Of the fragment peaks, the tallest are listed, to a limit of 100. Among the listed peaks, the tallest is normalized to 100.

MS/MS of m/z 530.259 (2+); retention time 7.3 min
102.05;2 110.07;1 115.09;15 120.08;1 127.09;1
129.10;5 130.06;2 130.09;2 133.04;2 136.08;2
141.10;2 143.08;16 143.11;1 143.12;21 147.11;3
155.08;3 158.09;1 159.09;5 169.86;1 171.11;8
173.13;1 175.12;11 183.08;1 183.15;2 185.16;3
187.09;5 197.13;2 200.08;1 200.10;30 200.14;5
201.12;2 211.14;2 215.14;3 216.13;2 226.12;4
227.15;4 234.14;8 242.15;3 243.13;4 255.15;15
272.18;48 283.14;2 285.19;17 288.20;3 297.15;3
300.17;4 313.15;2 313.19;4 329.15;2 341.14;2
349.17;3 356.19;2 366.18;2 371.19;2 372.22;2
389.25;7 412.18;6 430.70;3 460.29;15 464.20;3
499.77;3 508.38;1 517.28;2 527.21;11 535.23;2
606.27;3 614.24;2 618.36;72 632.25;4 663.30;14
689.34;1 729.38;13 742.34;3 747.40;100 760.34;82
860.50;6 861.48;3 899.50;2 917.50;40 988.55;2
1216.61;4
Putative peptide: WIPGAADDSK (prob. 0.99)
Chemical formula: C47H70N12O16
Explained intensity: 30%
Annotation: y1-H2O (129.10); y1-NH3 (130.09); y1 (147.11); immonium W (159.09); y2-H2O (216.13); int(PGA) (226.12); y2 (234.14); a2 (272.18); int(PGAA) (297.15); b2 (300.17); y3 (349.17); int(PGAAD) (412.18); y4 (464.20); int(PGAADD) (527.21); y5 (535.23); y6 (606.27); y7 (663.30); y8-H2O (742.34); y8 (760.34)
Likely co-fragmented peptide: AAGLESAATIR, charge 2, m/z 530.29; its peaks: b2 (143.08); y1 (175.12); b3 (200.10); y2 (288.20); b4 (313.19); y3 (389.25); y4 (460.29); y6 (618.36); y7 (747.40); y9 (917.50); y10 (988.55)

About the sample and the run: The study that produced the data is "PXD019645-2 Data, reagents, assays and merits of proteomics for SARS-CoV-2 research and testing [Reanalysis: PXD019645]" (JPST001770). The proteins underwent trypsin digestion. Spectrometer: Orbitrap Fusion Lumos.